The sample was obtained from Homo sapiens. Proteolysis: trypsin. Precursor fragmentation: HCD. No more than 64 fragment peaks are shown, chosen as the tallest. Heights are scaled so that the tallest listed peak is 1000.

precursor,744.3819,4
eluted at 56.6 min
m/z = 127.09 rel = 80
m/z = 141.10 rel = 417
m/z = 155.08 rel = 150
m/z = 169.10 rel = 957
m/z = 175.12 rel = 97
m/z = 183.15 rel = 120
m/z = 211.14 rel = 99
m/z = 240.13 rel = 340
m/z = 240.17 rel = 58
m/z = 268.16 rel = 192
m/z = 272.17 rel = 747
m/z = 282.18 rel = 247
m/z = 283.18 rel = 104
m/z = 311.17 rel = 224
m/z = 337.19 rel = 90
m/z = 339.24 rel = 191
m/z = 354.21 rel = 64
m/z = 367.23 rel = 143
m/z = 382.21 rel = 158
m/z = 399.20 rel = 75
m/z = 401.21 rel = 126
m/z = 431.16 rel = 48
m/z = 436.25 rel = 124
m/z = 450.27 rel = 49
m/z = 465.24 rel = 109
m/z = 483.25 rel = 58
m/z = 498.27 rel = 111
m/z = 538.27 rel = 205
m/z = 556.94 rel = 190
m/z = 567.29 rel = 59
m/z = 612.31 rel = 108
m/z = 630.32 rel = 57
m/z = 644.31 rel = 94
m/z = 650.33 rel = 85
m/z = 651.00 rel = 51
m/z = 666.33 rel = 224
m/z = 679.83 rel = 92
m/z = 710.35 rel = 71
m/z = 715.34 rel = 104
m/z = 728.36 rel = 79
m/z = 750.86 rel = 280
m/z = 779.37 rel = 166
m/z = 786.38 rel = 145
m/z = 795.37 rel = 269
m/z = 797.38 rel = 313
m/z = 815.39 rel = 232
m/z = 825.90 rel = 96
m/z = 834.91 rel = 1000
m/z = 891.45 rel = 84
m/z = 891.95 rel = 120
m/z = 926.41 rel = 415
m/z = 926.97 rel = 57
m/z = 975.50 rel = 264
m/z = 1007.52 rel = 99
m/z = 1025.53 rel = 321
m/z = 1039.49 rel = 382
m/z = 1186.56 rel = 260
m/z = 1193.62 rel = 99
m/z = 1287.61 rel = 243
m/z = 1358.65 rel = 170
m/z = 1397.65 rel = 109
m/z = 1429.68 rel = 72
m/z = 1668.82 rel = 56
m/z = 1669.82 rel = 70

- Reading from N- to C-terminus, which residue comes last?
  R (arginine).

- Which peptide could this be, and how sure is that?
  GPLVMTESPLPALPAAAATFLMEQHEPR
Certainty: 99%

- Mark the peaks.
  127.09 is a2, 141.10 is internal PA-28, 155.08 is b2, 169.10 is internal PA, 175.12 is y1, 183.15 is internal PL-28, 211.14 is internal PL, 240.13 is internal PAA, 240.17 is a3, 268.16 is b3, 272.17 is y2, 282.18 is internal LPA, 311.17 is internal PAAA, 339.24 is a4, 367.23 is b4, 382.21 is internal PAAAA, 401.21 is y3, 450.27 is internal PALPA, 483.25 is internal PAAAAT, 498.27 is b5, 538.27 is y4, 556.94 is y15^3+, 644.31 is y10^2+, 666.33 is y5, 679.83 is y11^2+, 710.35 is b7-18, 715.34 is y12^2+, 728.36 is b7, 750.86 is y13^2+, 786.38 is y14^2+, 795.37 is y6, 797.38 is b8-18, 815.39 is b8, 825.90 is y15-18^2+, 834.91 is y15^2+, 891.45 is y16^2+, 891.95 is y16^2+ isotope, 926.41 is y7, 926.97 is y17^2+, 975.50 is y18^2+, 1007.52 is b10-18, 1025.53 is b10, 1039.49 is y8, 1186.56 is y9, 1193.62 is b12, 1287.61 is y10, 1358.65 is y11, 1429.68 is y12, 1668.82 is y15, 1669.82 is y15 isotope

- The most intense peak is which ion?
  The peak at m/z 834.91 is the ion y15^2+, which here means the last 15 residues (PAAAATFLMEQHEPR), charge 2+.